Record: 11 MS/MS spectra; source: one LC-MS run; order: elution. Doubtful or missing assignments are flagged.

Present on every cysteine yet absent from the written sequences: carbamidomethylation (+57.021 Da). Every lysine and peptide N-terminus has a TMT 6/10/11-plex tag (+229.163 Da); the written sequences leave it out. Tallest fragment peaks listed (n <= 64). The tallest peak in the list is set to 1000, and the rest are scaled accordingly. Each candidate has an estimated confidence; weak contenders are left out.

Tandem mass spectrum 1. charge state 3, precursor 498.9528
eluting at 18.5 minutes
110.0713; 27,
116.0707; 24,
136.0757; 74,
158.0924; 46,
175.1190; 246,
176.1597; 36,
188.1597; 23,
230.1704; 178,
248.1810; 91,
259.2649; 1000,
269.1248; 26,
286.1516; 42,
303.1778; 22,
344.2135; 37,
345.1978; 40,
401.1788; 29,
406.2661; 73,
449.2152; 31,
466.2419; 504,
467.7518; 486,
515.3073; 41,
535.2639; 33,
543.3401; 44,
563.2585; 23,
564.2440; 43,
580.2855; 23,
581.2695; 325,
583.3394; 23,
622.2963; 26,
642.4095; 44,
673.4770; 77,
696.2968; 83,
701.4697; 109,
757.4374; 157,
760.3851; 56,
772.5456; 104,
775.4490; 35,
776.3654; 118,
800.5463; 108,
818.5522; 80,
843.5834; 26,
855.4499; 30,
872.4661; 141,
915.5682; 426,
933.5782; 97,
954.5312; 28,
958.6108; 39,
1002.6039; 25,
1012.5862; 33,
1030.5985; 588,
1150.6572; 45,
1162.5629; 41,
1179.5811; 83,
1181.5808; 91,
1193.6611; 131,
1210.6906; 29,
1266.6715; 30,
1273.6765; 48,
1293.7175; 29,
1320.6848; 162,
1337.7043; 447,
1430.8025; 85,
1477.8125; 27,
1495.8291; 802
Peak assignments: y3 (466.2419) | y4 (581.2695) | y1 (175.1190) | cleaved tag (230.1704) | b2 (701.4697) | b3 (800.5463) | a3 (772.5456) | a2 (673.4770) | imm Y (136.0757) | y1-NH3 (158.0924) | y4-NH3 (564.2440) | y2-NH3 (286.1516) | b5++ (515.3073) | b1 (344.2135) | b5-NH3 (1012.5862) | y3-NH3 (449.2152) | y4-H2O (563.2585) | y2 (303.1778)
Candidate sequences: {"NKVNN(deam)YQR": "95%", "NKVN(deam)NYQR": "5%"}
Calculated monoisotopic mass: 1493.8356 Da
Order not fixed by the main ion series: none

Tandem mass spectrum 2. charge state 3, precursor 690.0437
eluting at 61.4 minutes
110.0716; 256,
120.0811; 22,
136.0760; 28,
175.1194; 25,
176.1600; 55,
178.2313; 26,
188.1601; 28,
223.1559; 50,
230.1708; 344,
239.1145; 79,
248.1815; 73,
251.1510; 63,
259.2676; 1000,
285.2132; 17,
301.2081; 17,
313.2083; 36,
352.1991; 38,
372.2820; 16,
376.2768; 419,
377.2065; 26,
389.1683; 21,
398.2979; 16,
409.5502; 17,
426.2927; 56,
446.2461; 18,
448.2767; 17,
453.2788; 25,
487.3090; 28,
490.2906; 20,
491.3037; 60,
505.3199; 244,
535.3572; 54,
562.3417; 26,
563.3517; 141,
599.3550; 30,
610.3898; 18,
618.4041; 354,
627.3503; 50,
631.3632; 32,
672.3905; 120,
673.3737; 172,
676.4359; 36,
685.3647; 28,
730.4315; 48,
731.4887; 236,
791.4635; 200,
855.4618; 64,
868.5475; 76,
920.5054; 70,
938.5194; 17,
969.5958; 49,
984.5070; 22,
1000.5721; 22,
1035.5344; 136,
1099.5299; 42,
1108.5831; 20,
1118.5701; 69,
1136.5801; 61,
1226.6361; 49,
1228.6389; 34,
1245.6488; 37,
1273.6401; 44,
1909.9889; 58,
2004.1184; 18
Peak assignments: y1 (376.2768) | y3 (618.4041) | cleaved tag (230.1708) | imm H (110.0716) | y2 (505.3199) | y4 (731.4887) | b5-CH4SO (791.4635) | b3-CH4SO (563.3517) | b7-CH4SO (1035.5344) | y5 (868.5475) | b6-CH4SO (920.5054) | b5 (855.4618) | b8-CH4SO (1136.5801) | b2-CH4SO (426.2927) | b3 (627.3503) | y6 (969.5958) | b9-CH4SO (1273.6401) | b7 (1099.5299) | internal-THL (352.1991) | b4-CH4SO (676.4359) | a3 (599.3550) | y2-H2O (487.3090) | b1 (377.2065) | b6 (984.5070) | b2 (490.2906)
Candidate sequences: {"M(ox)LHLDEN(deam)THLIEK": "50%", "M(ox)IHLDEN(deam)THLIEK": "50%"}

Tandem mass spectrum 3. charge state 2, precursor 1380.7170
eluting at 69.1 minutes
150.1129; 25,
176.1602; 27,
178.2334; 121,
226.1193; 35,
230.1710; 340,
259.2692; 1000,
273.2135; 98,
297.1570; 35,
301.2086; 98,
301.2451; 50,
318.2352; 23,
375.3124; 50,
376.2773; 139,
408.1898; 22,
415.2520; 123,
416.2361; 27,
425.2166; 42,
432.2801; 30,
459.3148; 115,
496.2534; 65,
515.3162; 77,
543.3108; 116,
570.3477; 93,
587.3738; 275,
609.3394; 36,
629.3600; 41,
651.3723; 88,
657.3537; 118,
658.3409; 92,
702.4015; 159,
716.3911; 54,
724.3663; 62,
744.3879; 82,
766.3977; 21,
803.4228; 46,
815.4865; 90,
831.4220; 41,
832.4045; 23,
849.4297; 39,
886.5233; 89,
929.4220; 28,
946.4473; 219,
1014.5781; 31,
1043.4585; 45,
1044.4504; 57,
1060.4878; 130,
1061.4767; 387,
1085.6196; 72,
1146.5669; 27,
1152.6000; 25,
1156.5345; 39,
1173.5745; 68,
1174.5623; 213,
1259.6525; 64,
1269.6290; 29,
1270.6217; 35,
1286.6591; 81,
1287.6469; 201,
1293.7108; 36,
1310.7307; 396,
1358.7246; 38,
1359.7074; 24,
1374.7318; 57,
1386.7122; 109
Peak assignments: y11-CH4SO (1310.7307) | b8 (1061.4767) | cleaved tag (230.1710) | y3-CH4SO (587.3738) | b7 (946.4473) | b9 (1174.5623) | b10 (1287.6469) | y4-CH4SO (702.4015) | y1 (376.2773) | b2 (415.2520) | b4 (657.3537) | b3 (543.3108) | y2-CH4SO (459.3148) | b11 (1386.7122) | a1 (273.2135) | b1 (301.2086) | y5-CH4SO (815.4865) | y6-CH4SO (886.5233) | y3 (651.3723) | b5 (744.3879) | a3 (515.3162) | y8-CH4SO (1085.6196) | internal-PGAAQA (496.2534) | a10 (1259.6525) | y11 (1374.7318) | b8-NH3 (1044.4504) | a5 (716.3911) | a6 (803.4228) | b8-H2O (1043.4585) | internal-PGAAQ (425.2166) | b6 (831.4220) | a4 (629.3600) | a11 (1358.7246) | b10-NH3 (1270.6217) | internal-PGAA (297.1570) | internal-PGA (226.1193) | y7-CH4SO (1014.5781) | b10-H2O (1269.6290) | b7-NH3 (929.4220) | a9 (1146.5669) | y4 (766.3977)
Candidate sequences: {"ANQNSSN(deam)DLLVPGAAQAIDQM(ox)K": "95%"}
Calculated monoisotopic mass: 2759.4166 Da
Order not fixed by the main ion series: P12-I18, Q20-M21

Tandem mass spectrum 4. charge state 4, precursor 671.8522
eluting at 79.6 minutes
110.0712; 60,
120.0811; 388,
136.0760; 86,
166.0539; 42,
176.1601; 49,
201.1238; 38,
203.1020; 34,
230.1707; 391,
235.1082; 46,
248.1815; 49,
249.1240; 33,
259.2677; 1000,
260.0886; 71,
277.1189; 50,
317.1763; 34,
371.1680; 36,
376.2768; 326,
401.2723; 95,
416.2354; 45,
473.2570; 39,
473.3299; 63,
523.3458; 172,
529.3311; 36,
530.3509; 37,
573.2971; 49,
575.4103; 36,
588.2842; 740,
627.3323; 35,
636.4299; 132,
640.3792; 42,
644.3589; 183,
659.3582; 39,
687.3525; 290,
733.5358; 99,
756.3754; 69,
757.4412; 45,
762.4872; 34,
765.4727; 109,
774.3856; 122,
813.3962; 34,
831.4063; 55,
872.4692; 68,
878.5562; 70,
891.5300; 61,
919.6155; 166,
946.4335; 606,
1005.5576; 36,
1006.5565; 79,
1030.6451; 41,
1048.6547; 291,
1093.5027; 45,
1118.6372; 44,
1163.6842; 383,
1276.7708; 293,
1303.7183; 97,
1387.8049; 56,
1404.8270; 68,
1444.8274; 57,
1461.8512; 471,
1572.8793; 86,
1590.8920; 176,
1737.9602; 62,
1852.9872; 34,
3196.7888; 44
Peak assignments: b4 (588.2842) | b8 (946.4335) | y8 (1461.8512) | cleaved tag (230.1707) | imm F (120.0811) | y5 (1163.6842) | y1 (376.2768) | y6 (1276.7708) | y4 (1048.6547) | b5 (687.3525) | y9 (1590.8920) | y3 (919.6155) | b6 (774.3856) | y2 (733.5358) | y9-H2O (1572.8793) | internal-SGD (260.0886) | b6-H2O (756.3754) | y7 (1404.8270) | y10 (1737.9602) | y8-NH3 (1444.8274) | y7-NH3 (1387.8049) | b7 (831.4063) | internal-FE (277.1189) | b9 (1093.5027) | b2 (416.2354) | y4-H2O (1030.6451) | a5 (659.3582) | b3 (473.2570) | b7-H2O (813.3962) | y11 (1852.9872) | internal-FE-CO (249.1240)
Candidate sequences: {"GEGDVSGDFEGQLDEWKK at M+1": "99%"}
Calculated monoisotopic mass: 2682.3746 Da
Order not fixed by the main ion series: G1-E2

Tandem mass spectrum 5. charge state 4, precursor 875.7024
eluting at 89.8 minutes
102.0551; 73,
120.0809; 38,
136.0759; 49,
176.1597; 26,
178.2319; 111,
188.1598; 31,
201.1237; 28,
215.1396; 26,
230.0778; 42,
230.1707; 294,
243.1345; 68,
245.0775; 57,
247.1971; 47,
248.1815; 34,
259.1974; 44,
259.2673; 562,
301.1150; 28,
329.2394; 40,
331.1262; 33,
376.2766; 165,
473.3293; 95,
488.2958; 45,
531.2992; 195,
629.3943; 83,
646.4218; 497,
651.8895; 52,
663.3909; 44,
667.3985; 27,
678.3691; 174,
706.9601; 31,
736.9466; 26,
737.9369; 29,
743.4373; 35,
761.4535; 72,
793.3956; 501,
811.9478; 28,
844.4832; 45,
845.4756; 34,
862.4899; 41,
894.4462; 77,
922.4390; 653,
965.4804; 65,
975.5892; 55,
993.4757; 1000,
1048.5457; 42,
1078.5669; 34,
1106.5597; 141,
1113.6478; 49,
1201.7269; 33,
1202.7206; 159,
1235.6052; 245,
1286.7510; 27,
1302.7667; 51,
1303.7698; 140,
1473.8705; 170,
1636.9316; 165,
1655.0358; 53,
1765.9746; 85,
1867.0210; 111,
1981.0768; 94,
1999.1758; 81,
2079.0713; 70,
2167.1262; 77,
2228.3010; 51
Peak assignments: b7 (993.4757) | b6 (922.4390) | b5 (793.3956) | y3 (646.4218) | cleaved tag (230.1707) | b9 (1235.6052) | b3 (531.2992) | b4 (678.3691) | y12 (1473.8705) | y1 (376.2766) | y13 (1636.9316) | y9 (1202.7206) | b8 (1106.5597) | y10 (1303.7698) | y15 (1867.0210) | y16 (1981.0768) | y14 (1765.9746) | y3-NH3 (629.3943) | a6 (894.4462) | imm E (102.0551) | y4 (761.4535) | internal-LE (243.1345) | a7 (965.4804) | internal-DE (245.0775) | y6 (975.5892) | imm Y (136.0759) | y5-H2O (844.4832) | y6++ (488.2958) | internal-N(deam)N (230.0778) | y5 (862.4899) | b1 (329.2394) | imm F (120.0809) | y4-H2O (743.4373) | y5-NH3 (845.4756) | a8 (1078.5669) | internal-TN(deam)N (331.1262) | internal-LT (215.1396)
Candidate sequences: {"VSDFDEALEVANNTEYGLTGAVITN(deam)NRK": "99%"}
Calculated monoisotopic mass: 3498.7884 Da
Order not fixed by the main ion series: S2-D3, V10-N12, G17-L18, G20-V22, N26-R27

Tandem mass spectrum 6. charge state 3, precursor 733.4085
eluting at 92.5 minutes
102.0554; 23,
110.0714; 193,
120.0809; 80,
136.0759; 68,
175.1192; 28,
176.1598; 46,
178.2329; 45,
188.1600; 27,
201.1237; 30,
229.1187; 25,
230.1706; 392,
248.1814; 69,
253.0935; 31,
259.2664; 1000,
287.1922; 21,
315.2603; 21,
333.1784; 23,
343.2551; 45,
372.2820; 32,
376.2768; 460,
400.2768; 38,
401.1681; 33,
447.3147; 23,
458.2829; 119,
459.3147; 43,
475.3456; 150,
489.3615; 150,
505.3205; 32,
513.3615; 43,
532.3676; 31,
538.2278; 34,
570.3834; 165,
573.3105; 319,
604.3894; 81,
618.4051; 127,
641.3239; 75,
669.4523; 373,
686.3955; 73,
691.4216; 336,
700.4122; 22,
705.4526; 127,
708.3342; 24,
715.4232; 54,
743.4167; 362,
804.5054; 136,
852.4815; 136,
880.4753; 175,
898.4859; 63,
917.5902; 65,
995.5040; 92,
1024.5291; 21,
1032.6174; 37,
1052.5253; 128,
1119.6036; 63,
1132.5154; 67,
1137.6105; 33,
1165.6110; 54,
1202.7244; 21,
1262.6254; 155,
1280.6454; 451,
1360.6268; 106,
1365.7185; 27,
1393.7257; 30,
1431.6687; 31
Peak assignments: y1 (376.2768) | b10 (1280.6454) | cleaved tag (230.1706) | b5 (743.4167) | y4 (691.4216) | b3 (573.3105) | imm H (110.0714) | b6 (880.4753) | b10-H2O (1262.6254) | y2 (475.3456) | y5 (804.5054) | a6 (852.4815) | b8 (1052.5253) | b2 (458.2829) | b7 (995.5040) | y3 (604.3894) | b4 (686.3955) | y6 (917.5902) | b9 (1165.6110) | a5 (715.4232) | b1 (343.2551) | y7 (1032.6174) | a9 (1137.6105) | internal-DDIG (401.1681) | internal-HN(deam) (253.0935) | internal-IS (201.1237) | b11 (1393.7257) | a11 (1365.7185) | internal-DI (229.1187) | imm E (102.0554) | y9 (1202.7244) | a1 (315.2603) | a8 (1024.5291)
Candidate sequences: {"LDDIGHN(deam)GLDLISEVK at M+1": "90%"}
Calculated monoisotopic mass: 2196.2044 Da
Order not fixed by the main ion series: none

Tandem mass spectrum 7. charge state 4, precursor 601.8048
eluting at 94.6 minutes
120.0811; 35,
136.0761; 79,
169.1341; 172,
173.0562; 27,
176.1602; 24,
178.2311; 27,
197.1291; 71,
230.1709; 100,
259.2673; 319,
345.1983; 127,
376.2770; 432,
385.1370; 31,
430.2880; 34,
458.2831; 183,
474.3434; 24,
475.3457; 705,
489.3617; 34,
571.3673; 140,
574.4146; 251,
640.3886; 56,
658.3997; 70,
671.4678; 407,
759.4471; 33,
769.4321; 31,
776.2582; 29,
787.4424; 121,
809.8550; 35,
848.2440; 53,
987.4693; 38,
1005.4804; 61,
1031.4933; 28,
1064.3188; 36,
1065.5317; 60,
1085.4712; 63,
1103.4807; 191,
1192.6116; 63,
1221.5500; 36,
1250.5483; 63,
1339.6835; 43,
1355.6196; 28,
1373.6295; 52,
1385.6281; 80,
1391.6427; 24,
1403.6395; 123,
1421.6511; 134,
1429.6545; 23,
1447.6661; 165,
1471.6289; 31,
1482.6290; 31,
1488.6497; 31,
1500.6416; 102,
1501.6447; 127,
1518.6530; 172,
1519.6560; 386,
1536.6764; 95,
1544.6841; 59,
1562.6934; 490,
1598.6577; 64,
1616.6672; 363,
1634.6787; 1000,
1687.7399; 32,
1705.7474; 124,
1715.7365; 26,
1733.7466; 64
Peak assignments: b12 (1634.6787) | y2 (475.3457) | y1 (376.2770) | y4 (671.4678) | b11 (1519.6560) | b12-H2O (1616.6672) | y3 (574.4146) | b2 (458.2831) | internal-VP-CO (169.1341) | b3 (571.3673) | b1 (345.1983) | b11-H2O (1501.6447) | a13 (1705.7474) | b5 (787.4424) | cleaved tag (230.1709) | imm Y (136.0761) | internal-VP (197.1291) | b4 (658.3997) | b13 (1733.7466) | y9 (1192.6116) | b7 (1065.5317) | b4-H2O (640.3886) | y10 (1339.6835) | imm F (120.0811) | a2 (430.2880) | a5 (759.4471) | b5-H2O (769.4321) | b13-H2O (1715.7365)
Candidate sequences: {"DLLSEYDFPGDDVPVVK + a calcium ion in place of two protons (+37.947 Da) (site open)": "90%"}

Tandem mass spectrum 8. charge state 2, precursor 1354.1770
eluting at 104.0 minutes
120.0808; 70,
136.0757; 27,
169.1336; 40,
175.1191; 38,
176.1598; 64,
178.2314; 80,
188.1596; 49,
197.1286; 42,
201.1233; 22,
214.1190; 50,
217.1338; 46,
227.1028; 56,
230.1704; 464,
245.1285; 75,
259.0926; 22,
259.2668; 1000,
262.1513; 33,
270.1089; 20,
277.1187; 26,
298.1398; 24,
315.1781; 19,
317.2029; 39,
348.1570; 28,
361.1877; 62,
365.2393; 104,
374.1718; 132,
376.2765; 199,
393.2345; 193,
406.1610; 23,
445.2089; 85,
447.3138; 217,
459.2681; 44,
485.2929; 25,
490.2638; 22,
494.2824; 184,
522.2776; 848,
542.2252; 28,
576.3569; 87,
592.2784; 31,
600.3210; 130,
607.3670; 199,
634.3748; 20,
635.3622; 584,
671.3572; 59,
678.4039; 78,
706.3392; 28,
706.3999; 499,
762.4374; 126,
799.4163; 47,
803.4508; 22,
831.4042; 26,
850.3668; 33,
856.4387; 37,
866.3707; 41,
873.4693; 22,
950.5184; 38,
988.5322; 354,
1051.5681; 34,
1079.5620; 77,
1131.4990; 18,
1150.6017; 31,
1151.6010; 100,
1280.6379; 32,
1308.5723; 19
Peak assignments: b2 (522.2776) | b3 (635.3622) | b4 (706.3999) | cleaved tag (230.1704) | y6 (988.5322) | y2 (447.3138) | a3 (607.3670) | y1 (376.2765) | b1 (393.2345) | a2 (494.2824) | internal-PFE (374.1718) | y4 (762.4374) | a1 (365.2393) | y7 (1151.6010) | y3 (576.3569) | internal-APFE (445.2089) | a4 (678.4039) | b7 (1079.5620) | internal-PF (245.1285) | imm F (120.0808) | internal-PE (227.1028) | internal-PF-CO (217.1338) | b6 (950.5184) | a7 (1051.5681) | y8 (1280.6379) | b8 (1150.6017) | internal-PFEAF (592.2784) | internal-PEWE (542.2252) | internal-FEA (348.1570) | imm Y (136.0757) | internal-FE (277.1187) | internal-FEE (406.1610) | internal-EE (259.0926) | b5 (803.4508) | y5-H2O (873.4693)
Candidate sequences: {"YELAPFEAFEEYPEWEAK at M+1": "99%"}
Calculated monoisotopic mass: 2705.3307 Da
Order not fixed by the main ion series: F9-E10, P13-E14

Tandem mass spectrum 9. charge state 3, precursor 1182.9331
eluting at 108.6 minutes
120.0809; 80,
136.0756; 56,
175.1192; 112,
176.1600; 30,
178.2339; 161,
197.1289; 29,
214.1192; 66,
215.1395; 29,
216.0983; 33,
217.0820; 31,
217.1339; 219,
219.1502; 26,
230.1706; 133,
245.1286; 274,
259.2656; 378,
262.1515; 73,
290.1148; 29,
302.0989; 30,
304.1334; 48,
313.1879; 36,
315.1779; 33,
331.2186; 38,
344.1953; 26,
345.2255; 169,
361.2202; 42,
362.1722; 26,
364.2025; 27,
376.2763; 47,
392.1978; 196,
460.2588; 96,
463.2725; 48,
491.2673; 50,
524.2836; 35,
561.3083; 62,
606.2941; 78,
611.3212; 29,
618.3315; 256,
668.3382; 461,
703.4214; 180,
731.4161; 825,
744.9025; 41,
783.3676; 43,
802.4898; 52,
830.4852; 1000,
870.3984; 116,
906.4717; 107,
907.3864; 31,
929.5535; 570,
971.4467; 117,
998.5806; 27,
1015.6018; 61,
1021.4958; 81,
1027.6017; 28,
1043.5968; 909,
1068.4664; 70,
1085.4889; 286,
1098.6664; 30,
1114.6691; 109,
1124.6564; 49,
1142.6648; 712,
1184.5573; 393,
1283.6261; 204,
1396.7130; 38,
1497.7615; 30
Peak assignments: b6 (830.4852) | b8 (1043.5968) | b5 (731.4161) | b9 (1142.6648) | b7 (929.5535) | y6 (668.3382) | y11 (1184.5573) | y10 (1085.4889) | internal-PF (245.1286) | b4 (618.3315) | internal-PF-CO (217.1339) | y12 (1283.6261) | internal-PFF (392.1978) | a5 (703.4214) | cleaved tag (230.1706) | y9 (971.4467) | y8 (870.3984) | y1 (175.1192) | a9 (1114.6691) | b2 (460.2588) | imm F (120.0809) | internal-PFFVN(deam) (606.2941) | y2 (262.1515) | y10-NH3 (1068.4664) | internal-VN (214.1192) | b3 (561.3083) | a8 (1015.6018) | imm Y (136.0756) | a6 (802.4898) | internal-VPFF (491.2673) | b9-H2O (1124.6564) | y7 (783.3676) | y3 (361.2202) | y13 (1396.7130) | b1 (331.2186) | internal-VVN (313.1879) | y4 (524.2836) | internal-NT (216.0983) | internal-DT (217.0820) | internal-N(deam)EG (302.0989) | y14 (1497.7615) | y5 (611.3212) | internal-TL (215.1395) | internal-VP (197.1289) | internal-FVN(deam) (362.1722) | y3-NH3 (344.1953)
Candidate sequences: {"TETGLVVNVPFFVN(deam)EGDTLVVNTSDGSYVSR at M+1": "75%", "TETGLVVNVPFFVNEGDTLVVNTSDGSYVSR at M+2": "15%"}

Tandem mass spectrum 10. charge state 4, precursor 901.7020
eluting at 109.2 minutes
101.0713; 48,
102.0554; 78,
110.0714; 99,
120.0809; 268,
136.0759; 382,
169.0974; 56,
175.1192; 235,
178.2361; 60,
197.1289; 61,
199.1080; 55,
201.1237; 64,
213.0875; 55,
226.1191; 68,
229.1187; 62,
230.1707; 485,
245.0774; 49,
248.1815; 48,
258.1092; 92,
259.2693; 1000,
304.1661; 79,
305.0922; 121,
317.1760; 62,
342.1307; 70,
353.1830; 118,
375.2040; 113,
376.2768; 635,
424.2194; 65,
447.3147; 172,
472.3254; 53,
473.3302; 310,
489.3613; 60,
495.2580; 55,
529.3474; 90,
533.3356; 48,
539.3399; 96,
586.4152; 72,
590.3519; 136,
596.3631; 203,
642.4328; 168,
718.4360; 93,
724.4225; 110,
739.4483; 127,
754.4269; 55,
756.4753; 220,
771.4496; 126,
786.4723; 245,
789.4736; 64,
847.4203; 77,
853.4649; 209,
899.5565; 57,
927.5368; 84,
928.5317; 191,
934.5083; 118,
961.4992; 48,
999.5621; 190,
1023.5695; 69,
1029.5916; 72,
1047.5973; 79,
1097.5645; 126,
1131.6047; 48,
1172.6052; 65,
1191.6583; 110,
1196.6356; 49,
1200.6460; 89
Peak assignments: y1 (376.2768) | cleaved tag (230.1707) | imm Y (136.0759) | y2 (473.3302) | imm F (120.0809) | b6 (786.4723) | b4 (590.3519) | b10 (1200.6460) | y6 (927.5368) | imm E (102.0554) | y3 (586.4152) | internal-PED (342.1307) | b7 (899.5565) | b3 (533.3356)
Candidate sequences: {"FGVGPVIEN(deam)GFYYDVEMDEAITPEDLPK": "90%"}
Calculated monoisotopic mass: 3602.7784 Da
Order not fixed by the main ion series: F1-V3, P5-V6, E8-G10, F11-T22, P23-D25

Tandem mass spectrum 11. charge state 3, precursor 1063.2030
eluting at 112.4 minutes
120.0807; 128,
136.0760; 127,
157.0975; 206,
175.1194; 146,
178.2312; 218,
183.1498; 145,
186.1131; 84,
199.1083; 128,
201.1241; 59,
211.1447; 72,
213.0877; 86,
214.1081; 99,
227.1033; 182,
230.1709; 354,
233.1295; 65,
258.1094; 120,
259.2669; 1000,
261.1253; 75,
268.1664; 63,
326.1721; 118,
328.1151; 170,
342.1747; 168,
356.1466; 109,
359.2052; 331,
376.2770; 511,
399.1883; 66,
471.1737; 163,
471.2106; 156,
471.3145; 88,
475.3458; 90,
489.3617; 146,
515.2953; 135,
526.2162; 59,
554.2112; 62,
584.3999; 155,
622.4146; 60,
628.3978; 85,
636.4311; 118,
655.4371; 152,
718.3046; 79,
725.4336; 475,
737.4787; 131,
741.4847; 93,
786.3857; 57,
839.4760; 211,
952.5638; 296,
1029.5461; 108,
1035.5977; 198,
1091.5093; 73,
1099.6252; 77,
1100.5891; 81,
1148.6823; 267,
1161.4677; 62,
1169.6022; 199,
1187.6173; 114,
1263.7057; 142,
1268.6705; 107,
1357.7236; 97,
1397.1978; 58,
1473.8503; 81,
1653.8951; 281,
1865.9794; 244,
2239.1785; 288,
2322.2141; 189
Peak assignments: y1 (376.2770) | cleaved tag (230.1709) | b11-NH3 (1169.6022) | b4 (584.3999) | b5 (655.4371) | imm F (120.0807) | b12-NH3 (1268.6705) | y2 (475.3458) | b3 (471.3145) | y3 (622.4146)
Candidate sequences: {"GIAIASGNDASVAMAEFISGSEEEFVK": "60%", "none of these": "40%"}

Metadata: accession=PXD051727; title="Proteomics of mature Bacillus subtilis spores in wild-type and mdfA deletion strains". The sample originates from Bacillus subtilis PY79. Sample conditions: strain: PY79; material: mature spores; extract: high pH reversed-phase peptide fraction; fraction: 3. Peptides were produced with trypsin as the protease. Source instrument: Orbitrap Fusion.